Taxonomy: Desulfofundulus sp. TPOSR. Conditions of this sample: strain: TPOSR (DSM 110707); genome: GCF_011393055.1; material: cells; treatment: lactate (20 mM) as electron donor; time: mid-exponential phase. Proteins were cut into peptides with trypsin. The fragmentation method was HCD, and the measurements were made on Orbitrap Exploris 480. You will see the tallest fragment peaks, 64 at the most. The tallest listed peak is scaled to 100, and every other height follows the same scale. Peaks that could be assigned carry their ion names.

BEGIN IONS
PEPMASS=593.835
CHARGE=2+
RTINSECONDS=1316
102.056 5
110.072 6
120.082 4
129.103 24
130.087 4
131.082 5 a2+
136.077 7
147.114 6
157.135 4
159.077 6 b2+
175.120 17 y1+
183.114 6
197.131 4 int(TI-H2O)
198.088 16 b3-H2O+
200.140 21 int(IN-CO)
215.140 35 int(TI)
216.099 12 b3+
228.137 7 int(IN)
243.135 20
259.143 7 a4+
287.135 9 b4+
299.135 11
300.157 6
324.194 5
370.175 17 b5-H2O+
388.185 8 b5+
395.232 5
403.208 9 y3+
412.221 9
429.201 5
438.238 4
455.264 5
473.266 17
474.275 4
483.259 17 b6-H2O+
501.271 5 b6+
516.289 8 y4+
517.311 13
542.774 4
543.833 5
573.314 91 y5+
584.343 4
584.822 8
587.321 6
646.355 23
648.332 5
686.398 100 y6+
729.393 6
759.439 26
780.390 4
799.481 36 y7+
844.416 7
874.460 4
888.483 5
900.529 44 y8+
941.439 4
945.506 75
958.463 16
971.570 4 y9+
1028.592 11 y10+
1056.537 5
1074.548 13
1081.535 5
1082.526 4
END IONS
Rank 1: ASGATIIGINNR, probability 99%
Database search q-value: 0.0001
From protein: Indole-3-glycerol phosphate synthase (trpC, A0A1M6HGS7)
Protein positions: 177-188
Precursor neutral mass: 1185.655 Da
Stretches of unproven order: A1-S2